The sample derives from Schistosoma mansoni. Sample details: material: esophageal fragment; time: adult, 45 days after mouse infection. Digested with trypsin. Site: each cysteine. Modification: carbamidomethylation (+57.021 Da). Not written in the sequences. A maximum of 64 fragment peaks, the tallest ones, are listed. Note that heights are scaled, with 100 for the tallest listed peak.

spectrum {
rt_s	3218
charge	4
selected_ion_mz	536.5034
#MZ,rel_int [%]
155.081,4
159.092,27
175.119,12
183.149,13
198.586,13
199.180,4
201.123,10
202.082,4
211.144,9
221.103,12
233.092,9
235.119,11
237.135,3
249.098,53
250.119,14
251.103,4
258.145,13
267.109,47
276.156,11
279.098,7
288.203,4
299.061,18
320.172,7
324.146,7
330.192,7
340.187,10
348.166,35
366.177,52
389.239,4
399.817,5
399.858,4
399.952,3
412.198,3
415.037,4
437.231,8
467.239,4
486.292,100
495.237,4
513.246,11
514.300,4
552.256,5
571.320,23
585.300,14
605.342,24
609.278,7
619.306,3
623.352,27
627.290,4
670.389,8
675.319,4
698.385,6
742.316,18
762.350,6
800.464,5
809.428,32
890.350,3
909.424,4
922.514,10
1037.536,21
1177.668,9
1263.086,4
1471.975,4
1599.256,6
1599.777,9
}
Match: EHVFNDSNYDLWHPLEK
Match confidence: firm, 99%
Modified residues: none; Calculated monoisotopic mass: 2141.9807 Da; Mass error: +1.8 ppm; Intensity explained: 70%; Bond coverage: 12 of 16; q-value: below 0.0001; Source protein: NADH dehydrogenase [ubiquinone] 1 beta subcomplex subunit 9 (G4VNA0); Species: Schistosoma mansoni; Neutral mass: 2141.984 Da; Order taken from the database: E1-H2, S7-Y9, E16-K17
Matched peaks: 276.156 -> y2; 389.239 -> y3; 486.292 -> y4; 623.352 -> y5; 809.428 -> y6; 922.514 -> y7; 1037.536 -> y8; 267.109 -> b2; 366.177 -> b3; 513.246 -> b4; 627.290 -> b5; 742.316 -> b6; 258.145 -> y2-H2O; 605.342 -> y5-H2O; 249.098 -> b2-H2O; 348.166 -> b3-H2O; 495.237 -> b4-H2O; 609.278 -> b5-H2O; 183.149 -> PL-CO internal; 202.082 -> SN internal; 211.144 -> PL internal; 235.119 -> HP internal; 237.135 -> HV internal; 251.103 -> YD-CO internal; 279.098 -> YD internal; 324.146 -> WH internal; 340.187 -> PLE internal; 437.231 -> LWH internal; 552.256 -> DLWH internal; 159.092 -> immonium W